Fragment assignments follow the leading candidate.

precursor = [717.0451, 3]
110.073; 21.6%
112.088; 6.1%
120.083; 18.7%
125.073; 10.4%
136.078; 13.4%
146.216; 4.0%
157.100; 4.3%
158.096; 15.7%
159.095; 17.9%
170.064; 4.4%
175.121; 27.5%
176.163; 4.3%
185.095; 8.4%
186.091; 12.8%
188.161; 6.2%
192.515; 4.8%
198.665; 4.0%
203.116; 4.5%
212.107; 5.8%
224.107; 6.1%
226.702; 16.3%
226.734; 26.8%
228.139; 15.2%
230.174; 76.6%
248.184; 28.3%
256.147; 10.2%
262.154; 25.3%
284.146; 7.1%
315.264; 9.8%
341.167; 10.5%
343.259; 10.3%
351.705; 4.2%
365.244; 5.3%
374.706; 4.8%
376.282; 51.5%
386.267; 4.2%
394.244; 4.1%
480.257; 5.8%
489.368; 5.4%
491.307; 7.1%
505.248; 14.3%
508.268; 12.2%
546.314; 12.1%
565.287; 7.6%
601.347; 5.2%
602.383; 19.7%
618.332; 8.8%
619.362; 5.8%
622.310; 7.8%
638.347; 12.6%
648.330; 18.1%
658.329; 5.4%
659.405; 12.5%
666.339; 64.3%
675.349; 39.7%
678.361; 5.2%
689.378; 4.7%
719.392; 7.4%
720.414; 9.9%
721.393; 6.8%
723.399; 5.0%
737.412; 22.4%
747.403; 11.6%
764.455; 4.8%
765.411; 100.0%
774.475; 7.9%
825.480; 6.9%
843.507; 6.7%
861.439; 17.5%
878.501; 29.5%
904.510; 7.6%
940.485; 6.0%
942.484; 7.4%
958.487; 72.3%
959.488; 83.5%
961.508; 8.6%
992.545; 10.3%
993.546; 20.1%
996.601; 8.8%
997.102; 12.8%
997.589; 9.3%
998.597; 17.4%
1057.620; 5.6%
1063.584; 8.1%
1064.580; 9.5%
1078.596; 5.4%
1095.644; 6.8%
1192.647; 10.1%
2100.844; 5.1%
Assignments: 175.12 [y1] | 262.15 [y2] | 505.25 [y5] | 618.33 [y6] | 675.35 [y7] | 861.44 [y8] | 958.49 [y9] | 508.27 [b2] | 565.29 [b3] | 666.34 [b4] | 765.41 [b5] | 878.50 [b6] | 992.55 [b7] | 1063.58 [b8] | 158.10 [y1-NH3] | 658.33 [y7-NH3] | 940.49 [y9-H2O] | 648.33 [b4-H2O] | 747.40 [b5-H2O] | 365.24 [a1] | 638.35 [a4] | 737.41 [a5] | 228.14 [internal-GLG] | 341.17 [internal-PWG] | 112.09 [imm. R-NH3] | 136.08 [imm. Y] | 159.10 [imm. W] | 230.17 [whole tag] | 959.49 [y9 M+1] | 1064.58 [b8 M+1]
Sequences that fit:
1. (tmt)-YDGTVINAQPWGLGGESR 99%
Modified residues: a TMT 6/10/11-plex tag on the N-terminus; Molecular formula: C92[13C]4H146N25[15N]O30; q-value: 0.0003; Observed mass: 2148.113 Da; Stretches of unproven order: Y1-D2, G14-E16

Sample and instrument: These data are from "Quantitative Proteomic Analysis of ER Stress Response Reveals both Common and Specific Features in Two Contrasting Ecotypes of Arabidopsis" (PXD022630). The sample analysed here came from Arabidopsis thaliana. Sample details: material: whole seedlings. The peptides come from proteins digested with trypsin. Fragmentation: HCD; instrument: Q Exactive.